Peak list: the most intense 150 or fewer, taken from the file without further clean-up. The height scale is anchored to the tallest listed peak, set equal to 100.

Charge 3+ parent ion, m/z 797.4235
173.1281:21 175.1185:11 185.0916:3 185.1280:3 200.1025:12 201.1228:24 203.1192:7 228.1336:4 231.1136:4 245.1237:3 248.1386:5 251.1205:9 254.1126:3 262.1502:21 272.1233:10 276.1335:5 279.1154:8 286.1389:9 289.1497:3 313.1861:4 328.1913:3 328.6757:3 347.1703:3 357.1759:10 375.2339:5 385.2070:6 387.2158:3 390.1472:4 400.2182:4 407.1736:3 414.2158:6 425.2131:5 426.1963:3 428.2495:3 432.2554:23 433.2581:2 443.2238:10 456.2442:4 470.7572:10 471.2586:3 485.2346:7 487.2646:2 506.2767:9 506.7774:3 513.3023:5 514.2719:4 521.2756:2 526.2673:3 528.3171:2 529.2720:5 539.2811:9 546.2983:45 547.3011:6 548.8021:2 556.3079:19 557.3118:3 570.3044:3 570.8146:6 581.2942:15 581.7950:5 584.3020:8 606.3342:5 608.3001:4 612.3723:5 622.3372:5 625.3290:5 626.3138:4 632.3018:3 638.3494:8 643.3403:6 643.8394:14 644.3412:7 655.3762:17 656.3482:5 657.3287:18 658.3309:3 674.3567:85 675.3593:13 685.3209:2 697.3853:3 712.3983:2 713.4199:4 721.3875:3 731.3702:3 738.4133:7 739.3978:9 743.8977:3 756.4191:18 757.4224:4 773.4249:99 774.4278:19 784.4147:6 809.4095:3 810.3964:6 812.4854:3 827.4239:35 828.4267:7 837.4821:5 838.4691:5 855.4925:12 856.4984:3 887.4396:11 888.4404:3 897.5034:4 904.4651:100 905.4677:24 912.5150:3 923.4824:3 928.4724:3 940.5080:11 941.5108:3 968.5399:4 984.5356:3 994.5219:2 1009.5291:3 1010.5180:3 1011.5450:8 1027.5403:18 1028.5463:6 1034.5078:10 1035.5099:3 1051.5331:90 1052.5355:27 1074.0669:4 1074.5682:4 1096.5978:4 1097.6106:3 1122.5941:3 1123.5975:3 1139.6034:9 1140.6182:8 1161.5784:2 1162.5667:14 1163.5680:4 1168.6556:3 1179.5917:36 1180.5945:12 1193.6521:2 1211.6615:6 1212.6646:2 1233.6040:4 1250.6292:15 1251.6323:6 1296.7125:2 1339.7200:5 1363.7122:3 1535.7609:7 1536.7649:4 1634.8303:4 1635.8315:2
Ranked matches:
1. VTPSSK[Carbamyl]IVGDLAQFMVQNGLSR (90%)
Calculated mass: 2389.2424 Da | Matched intensity: 79% | Bonds covered: 18 of 21 | Taxon: Homo sapiens | Measured neutral mass: 2389.249 Da | Order not fixed by the main ion series: V1-T2, P3-S4, S5-K6
Peaks accounted for: [(173.13, "a2+"), (175.12, "y1+"), (185.09, "int PS"), (185.13, "int LA"), (200.10, "int AQ"), (201.12, "b2+"), (203.12, "int MV-CO"), (228.13, "int VQ"), (231.11, "int MV"), (245.12, "y2-NH3+"), (248.14, "int QF-CO"), (251.12, "int FM-CO"), (254.11, "int PSS-H2O"), (262.15, "y2+"), (272.12, "int PSS"), (276.13, "int QF"), (279.12, "int FM"), (286.14, "int TPS"), (313.19, "int LAQ"), (328.68, "y6-H2O++"), (347.17, "int AQF"), (357.18, "int GDLA"), (375.23, "y3+"), (385.21, "b4+"), (387.22, "y7++"), (407.17, "int QFM"), (428.25, "b8++"), (432.26, "y4+"), (433.26, "y4+ M+1"), (443.22, "int PSSK[Carbamyl]"), (514.27, "b10++"), (526.27, "y9++"), (529.27, "y5-NH3+"), (546.30, "y5+"), (547.30, "y5+ M+1"), (556.31, "int PSSK[Carbamyl]I"), (557.31, "int PSSK[Carbamyl]I M+1"), (570.81, "b11++"), (581.29, "y10-H2O++"), (581.80, "y10-H2O++ M+1"), (606.33, "b12++"), (625.33, "b6-H2O+"), (626.31, "b6-NH3+"), (643.34, "b6+"), (655.38, "int PSSK[Carbamyl]IV"), (656.35, "y6-H2O+"), (657.33, "y6-NH3+"), (658.33, "y6-NH3+ M+1"), (674.36, "y6+"), (675.36, "y6+ M+1"), (738.41, "b7-H2O+"), (739.40, "b7-NH3+"), (743.90, "b14++"), (756.42, "b7+"), (757.42, "b7+ M+1"), (773.42, "y7+"), (774.43, "y7+ M+1"), (809.41, "b15++"), (837.48, "b8-H2O+"), (838.47, "b8-NH3+"), (855.49, "b8+"), (856.50, "b8+ M+1"), (887.44, "y8-NH3+"), (888.44, "y8-NH3+ M+1"), (904.47, "y8+"), (905.47, "y8+ M+1"), (912.52, "b9+"), (994.52, "y18-H2O++"), (1009.53, "b10-H2O+"), (1010.52, "b10-NH3+"), (1027.54, "b10+"), (1028.55, "b10+ M+1"), (1034.51, "y9-NH3+"), (1035.51, "y9-NH3+ M+1"), (1051.53, "y9+"), (1052.54, "y9+ M+1"), (1161.58, "y10-H2O+"), (1162.57, "y10-NH3+"), (1163.57, "y10-NH3+ M+1"), (1179.59, "y10+"), (1180.59, "y10+ M+1"), (1193.65, "b12-H2O+"), (1211.66, "b12+"), (1212.66, "b12+ M+1"), (1233.60, "y11-NH3+"), (1250.63, "y11+"), (1251.63, "y11+ M+1"), (1339.72, "b13+"), (1363.71, "y12+"), (1535.76, "y14+"), (1536.76, "y14+ M+1"), (1634.83, "y15+"), (1635.83, "y15+ M+1")]

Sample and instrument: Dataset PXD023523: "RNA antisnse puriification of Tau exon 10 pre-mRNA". The sample material stems from Homo sapiens. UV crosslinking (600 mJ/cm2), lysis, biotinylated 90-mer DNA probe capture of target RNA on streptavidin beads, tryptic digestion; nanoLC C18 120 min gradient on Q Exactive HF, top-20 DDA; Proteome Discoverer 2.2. Recorded for this sample: strain: SH-SY5Y; material: cells; genotype: stably expressing Tau minigene; treatment: Tau minigene pre-mRNA probe pull-down; extract: RNA antisense purification after UV crosslinking. The protease here was trypsin. Peptides were fragmented with HCD and the spectra were recorded on Q Exactive HF.